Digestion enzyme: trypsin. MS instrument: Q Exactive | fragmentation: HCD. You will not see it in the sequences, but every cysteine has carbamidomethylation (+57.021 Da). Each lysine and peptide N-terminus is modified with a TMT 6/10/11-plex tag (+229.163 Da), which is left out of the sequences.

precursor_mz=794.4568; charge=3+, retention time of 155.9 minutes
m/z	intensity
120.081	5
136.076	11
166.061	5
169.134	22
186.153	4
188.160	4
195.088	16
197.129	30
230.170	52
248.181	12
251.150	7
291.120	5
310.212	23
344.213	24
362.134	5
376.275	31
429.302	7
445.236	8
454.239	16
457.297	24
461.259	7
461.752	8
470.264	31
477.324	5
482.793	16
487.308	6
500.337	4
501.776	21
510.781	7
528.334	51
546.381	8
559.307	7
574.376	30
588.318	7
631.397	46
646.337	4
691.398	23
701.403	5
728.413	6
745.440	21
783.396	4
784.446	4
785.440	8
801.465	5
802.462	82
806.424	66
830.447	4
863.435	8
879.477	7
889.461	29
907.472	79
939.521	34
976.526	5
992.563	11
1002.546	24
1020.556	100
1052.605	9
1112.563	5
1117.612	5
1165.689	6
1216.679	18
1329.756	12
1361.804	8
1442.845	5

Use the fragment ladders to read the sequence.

Converting the precursor at m/z 794.4568 (3+) to neutral mass gives 2380.349 Da.

Reading from the C-terminal end, the y series starts at water plus a proton (19.018):
y1 376.275: +357.257 = K(+229.16)
y2 477.324: +101.049 = T
y3 574.376: +97.052 = P
y4 631.397: +57.021 = G
y5 745.440: +114.043 = N
y6 802.462: +57.022 = G
y7 939.521: +137.059 = H
y8 1052.605: +113.084 = L/I
y9 1165.689: +113.084 = L/I
y11 1361.804: +196.115 = a gap that could be P + V
From the end of the y ladder to the whole peptide (MH+): 1019.55 = a gap, left open

From the N-terminus, the b series, with one proton (1.007) as its origin:
b1 344.213: +343.206 = N with the terminal +229.16
b2 457.297: +113.084 = L/I
b3 528.334: +71.037 = A
b4 691.398: +163.064 = Y
b5 806.424: +115.026 = D
b6 907.472: +101.048 = T
b7 1020.556: +113.084 = L/I
b8 1117.612: +97.056 = P
b9 1216.679: +99.067 = V
b10 1329.756: +113.077 = L/I
b11 1442.845: +113.089 = L/I

The peptide that matches is NLAYDTLPVLIHGNGPTK, with a calculated mass of 2380.352 Da. Note that the steps do not separate L from I.

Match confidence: 99%
Labelled peaks: 1020.556: b7 | 802.462: y6 | 907.472: b6 | 806.424: b5 | 230.170: whole tag | 528.334: b3 | 631.397: y4 | 939.521: y7 | 376.275: y1 | 470.264: y7(2+) | 197.129: int. PV | 574.376: y3 | 889.461: b6-H2O | 457.297: b2 | 1002.546: b7-H2O | 344.213: b1 | 310.212: int. LPV | 691.398: b4 | 169.134: int. PV-CO | 745.440: y5 | 1216.679: b9 | 195.088: int. HG | 1329.756: b10 | 992.563: a7 | 136.076: imm(Y) | 1052.605: y8 | 461.752: y7-NH3(2+) | 785.440: y6-NH3 | 1361.804: y11 | 879.477: a6 | 429.302: a2 | 251.150: int. IH | 461.259: y7-H2O(2+) | 1165.689: y9 | 728.413: y5-NH3 | 477.324: y2 | 1117.612: b8 | 1442.845: b11 | 784.446: y6-H2O | 500.337: a3